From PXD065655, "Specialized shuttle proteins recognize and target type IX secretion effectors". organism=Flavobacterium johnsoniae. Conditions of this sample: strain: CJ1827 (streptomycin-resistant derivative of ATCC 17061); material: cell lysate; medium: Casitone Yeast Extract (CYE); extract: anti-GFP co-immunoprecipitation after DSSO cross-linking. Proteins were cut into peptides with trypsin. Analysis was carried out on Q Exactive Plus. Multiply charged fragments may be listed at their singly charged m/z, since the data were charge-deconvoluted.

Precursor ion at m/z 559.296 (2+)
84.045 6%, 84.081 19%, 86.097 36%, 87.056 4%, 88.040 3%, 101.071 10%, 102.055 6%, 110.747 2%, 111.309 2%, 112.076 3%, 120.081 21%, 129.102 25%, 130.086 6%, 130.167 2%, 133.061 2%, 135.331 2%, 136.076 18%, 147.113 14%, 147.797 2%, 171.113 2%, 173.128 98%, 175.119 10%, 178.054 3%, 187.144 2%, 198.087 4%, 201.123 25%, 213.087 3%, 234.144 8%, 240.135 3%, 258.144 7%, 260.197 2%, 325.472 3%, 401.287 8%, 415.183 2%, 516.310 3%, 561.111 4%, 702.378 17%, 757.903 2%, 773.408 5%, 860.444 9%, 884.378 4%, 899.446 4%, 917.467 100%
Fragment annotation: {"175.12": "y1 +R", "401.29": "y3 +IL", "516.31": "y4 +D", "702.38": "y6 +GE", "773.41": "y7 +A", "860.44": "y8 +S", "917.47": "y9 +G", "201.12": "b2 +TV", "258.14": "b3 +G", "240.14": "b3-H2O", "173.13": "a2", "415.18": "int GEDI", "84.05": "Imm-E-H2O", "86.10": "Imm-L/I", "88.04": "Imm-D", "102.06": "Imm-E"}
Peptide candidates:
1. TVGSAGEDILR	near certain
Formula: C46H80N14O18 | Share of listed intensity explained: 66% | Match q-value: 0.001